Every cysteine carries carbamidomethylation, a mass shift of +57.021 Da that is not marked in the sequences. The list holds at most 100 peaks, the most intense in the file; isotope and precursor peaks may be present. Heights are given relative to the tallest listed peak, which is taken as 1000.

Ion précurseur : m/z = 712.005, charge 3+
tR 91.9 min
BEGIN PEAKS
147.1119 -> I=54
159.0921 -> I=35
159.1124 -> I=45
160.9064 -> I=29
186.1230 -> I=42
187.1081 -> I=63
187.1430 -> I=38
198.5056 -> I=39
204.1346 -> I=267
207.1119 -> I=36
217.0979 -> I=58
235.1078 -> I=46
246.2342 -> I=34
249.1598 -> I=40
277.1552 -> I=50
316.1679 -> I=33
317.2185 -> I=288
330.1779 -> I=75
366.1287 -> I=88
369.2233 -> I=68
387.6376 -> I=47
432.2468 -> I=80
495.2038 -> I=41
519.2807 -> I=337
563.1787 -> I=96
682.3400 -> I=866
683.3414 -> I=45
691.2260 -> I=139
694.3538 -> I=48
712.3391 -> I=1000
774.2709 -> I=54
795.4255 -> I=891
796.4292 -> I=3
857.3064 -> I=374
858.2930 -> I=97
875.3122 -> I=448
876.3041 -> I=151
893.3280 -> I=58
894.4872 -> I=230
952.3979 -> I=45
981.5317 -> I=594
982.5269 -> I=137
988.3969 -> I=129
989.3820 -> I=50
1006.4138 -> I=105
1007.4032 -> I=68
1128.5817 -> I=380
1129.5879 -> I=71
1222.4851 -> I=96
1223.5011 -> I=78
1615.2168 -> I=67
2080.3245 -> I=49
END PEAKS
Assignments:
- 147.1119: y1 +K
- 204.1346: y2 +G
- 317.2185: y3 +I
- 159.1124: y3^2
- 432.2468: y4 +D
- 519.2807: y5 +S
- 682.3400: y6 +Y
- 795.4255: y7 +L
- 894.4872: y8 +V
- 981.5317: y9 +S
- 1128.5817: y10 +F
- 563.1787: b5
- 691.2260: b6 +Q
- 893.3280: b8 +TT
- 1006.4138: b9 +L
- 186.1230: y2-18
- 187.1081: y2-17
- 774.2709: b7-18
- 875.3122: b8-18
- 876.3041: b8-17
- 988.3969: b9-18
- 989.3820: b9-17
- 1222.4851: b11-18
- 207.1119: internal FS-28
- 217.0979: internal FS-18
- 235.1078: internal FS
- 249.1598: internal LY-28
- 277.1552: internal LY
- 366.1287: internal YSD
- 683.3414: y6 isotope
- 796.4292: y7 isotope
- 982.5269: y9 isotope
- 1129.5879: y10 isotope
Peptide: M(+15.99)DGNEQTTLFSVLYSDIGK
Confidence in the match: 99%
Modifications: oxidation on M1
Intensity explained: 73%
Bond coverage: 13 of 18
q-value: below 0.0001
Taxon: Sordaria macrospora
Residues whose order the peaks leave open: M1-E5

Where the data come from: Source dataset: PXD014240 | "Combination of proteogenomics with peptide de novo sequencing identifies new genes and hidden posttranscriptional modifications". Organism(s): Sordaria macrospora. The enzyme used for digestion was trypsin.